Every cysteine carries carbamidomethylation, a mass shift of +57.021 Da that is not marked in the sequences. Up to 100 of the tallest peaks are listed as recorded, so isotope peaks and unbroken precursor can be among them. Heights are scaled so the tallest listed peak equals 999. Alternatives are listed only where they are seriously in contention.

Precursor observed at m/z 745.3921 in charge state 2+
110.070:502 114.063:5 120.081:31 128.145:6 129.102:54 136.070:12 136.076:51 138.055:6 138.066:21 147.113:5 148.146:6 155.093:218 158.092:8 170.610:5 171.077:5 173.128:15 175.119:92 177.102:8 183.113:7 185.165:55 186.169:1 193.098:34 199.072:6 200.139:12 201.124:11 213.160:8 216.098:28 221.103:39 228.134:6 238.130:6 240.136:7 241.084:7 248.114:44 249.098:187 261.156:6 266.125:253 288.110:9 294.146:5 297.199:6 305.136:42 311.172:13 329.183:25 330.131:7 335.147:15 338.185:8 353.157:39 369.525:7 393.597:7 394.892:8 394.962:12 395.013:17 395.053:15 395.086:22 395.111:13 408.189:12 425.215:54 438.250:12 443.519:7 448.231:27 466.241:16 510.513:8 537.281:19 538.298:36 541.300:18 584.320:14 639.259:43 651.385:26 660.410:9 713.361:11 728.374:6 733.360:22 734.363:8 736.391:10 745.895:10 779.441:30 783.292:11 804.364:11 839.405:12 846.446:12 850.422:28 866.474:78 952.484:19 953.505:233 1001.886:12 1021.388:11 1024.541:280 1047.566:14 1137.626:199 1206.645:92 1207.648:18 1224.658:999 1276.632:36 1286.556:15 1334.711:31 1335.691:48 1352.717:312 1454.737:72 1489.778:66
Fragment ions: y1 +R = 175.119, y2 +Y = 338.185, y3 +S = 425.215, y4 +I = 538.298, y5 +I = 651.385, y6 +Q = 779.441, y7 +S = 866.474, y8 +S = 953.505, y9 +A = 1024.541, y10 +L = 1137.626, y11 +S = 1224.658, y12 +Q = 1352.717, b2 +HQ = 266.125, b3 +S = 353.157, b4 +L = 466.241, b5 +A = 537.281, b8 +SSQ = 839.405, b9 +I = 952.484, y1-NH3 = 158.092, y3-NH3 = 408.189, y11-H2O = 1206.645, y12-H2O = 1334.711, y12-NH3 = 1335.691, b2-H2O = 248.114, b2-NH3 = 249.098, b3-H2O = 335.147, b4-H2O = 448.231, b10-H2O = 1047.566, a2 = 238.130, precursor-H2O^2 = 736.391, precursor = 1489.778, internal SL-CO = 173.128, internal SL-H2O = 183.113, internal SL = 201.124, internal QS = 216.098, internal QSL-H2O = 311.172, internal QSL = 329.183, imm. H = 110.070, imm. Y = 136.076, y11-H2O isotope = 1207.648
Top hit: HQSLASSQIISYR
Probability: 0.99
Calculated monoisotopic mass: 1488.7685 Da
Mass error: +0.8 ppm
Protein match: Clathrin heavy chain (A0A3Q0KQD5)
Residues: 146-158
Species: Schistosoma mansoni
Observed mass: 1488.770 Da
Stretches of unproven order: none

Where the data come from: The sample was sourced from Schistosoma mansoni. For digestion, trypsin was used.